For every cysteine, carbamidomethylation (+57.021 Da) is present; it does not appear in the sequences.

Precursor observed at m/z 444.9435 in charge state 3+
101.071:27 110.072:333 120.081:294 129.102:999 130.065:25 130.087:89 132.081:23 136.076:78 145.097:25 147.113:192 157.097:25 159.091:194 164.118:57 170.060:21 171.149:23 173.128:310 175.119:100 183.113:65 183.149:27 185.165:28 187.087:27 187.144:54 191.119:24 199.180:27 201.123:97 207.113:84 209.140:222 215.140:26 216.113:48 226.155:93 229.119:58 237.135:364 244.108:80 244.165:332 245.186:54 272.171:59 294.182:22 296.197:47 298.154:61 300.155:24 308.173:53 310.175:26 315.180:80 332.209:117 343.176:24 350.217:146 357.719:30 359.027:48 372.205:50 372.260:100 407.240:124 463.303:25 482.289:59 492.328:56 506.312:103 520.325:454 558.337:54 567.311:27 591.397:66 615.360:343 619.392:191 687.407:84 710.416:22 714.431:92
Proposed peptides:
1. HVILGVVGWKPK - almost certain
Precursor mass error: +0.7 ppm | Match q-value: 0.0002 | Species: Neurospora crassa
Annotation: y1 147.11, y2 244.17, y3 372.26, y4 558.34, y5 615.36, y6 714.43, y6^2 357.72, b2 237.14, b3 350.22, b4 463.30, b5 520.33, b6 619.39, y1-18 129.10, y1-17 130.09, y2-18 226.16, b3-18 332.21, a2 209.14, a5 492.33, a6 591.40, internal GV 157.10, internal GW-28 216.11, internal GW 244.11, internal WK 315.18, internal VGW 343.18, internal GWK 372.21, H immonium 110.07, W immonium 159.09

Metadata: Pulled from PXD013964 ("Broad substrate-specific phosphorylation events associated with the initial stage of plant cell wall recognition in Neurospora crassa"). This sample is of Neurospora crassa origin. Conditions of this sample: strain: FGSC 2489; genotype: wild type; medium: Vogel's salts, pre-grown on 2% sucrose; treatment: glucomannodextrins; dose: 2 mM; time: 2 minute. The digest was prepared with trypsin. Which instrument? Q Exactive.